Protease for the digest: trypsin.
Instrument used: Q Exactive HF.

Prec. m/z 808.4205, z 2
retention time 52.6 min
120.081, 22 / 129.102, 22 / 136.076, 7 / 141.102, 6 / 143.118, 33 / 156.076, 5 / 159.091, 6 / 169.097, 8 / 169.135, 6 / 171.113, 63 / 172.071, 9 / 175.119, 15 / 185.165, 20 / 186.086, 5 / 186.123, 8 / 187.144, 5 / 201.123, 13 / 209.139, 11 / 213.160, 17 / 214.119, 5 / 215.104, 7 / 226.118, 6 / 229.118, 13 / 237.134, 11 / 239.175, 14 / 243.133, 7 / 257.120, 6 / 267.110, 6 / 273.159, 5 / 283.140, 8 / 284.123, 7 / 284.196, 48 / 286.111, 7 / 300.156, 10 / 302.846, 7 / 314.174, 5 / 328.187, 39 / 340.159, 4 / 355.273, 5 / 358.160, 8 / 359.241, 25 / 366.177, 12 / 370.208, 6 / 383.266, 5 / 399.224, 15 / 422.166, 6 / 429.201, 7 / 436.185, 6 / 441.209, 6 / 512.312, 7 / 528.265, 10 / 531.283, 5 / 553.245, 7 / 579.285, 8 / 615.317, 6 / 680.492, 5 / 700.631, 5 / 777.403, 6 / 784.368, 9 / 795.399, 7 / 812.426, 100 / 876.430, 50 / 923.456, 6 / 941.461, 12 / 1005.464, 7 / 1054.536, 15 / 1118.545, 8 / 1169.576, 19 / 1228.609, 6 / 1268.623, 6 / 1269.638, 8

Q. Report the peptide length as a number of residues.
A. 15 amino acid residues.

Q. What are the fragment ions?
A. a2 at 143.118 | b2 at 171.113 | y1 at 175.119 | int. EPG at 284.123 | b3 at 284.196 | int. DAI at 300.156 | int. LVD at 328.187 | a4 at 355.273 | int. DLE at 358.160 | y3 at 359.241 | b4 at 383.266 | y8-CH4SO at 812.426 | y8 at 876.430 | y9 at 1005.464 | y10 at 1118.545 | y11-CH4SO at 1169.576

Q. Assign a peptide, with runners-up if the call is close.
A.
- AVLVDLEPGTM(+15.99)DAIR	0.98

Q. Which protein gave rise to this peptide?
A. Tubulin beta chain (AFUA_7G00250, Q4WA70, Aspergillus fumigatus), residues 63 to 77 (shared; other genes: 7).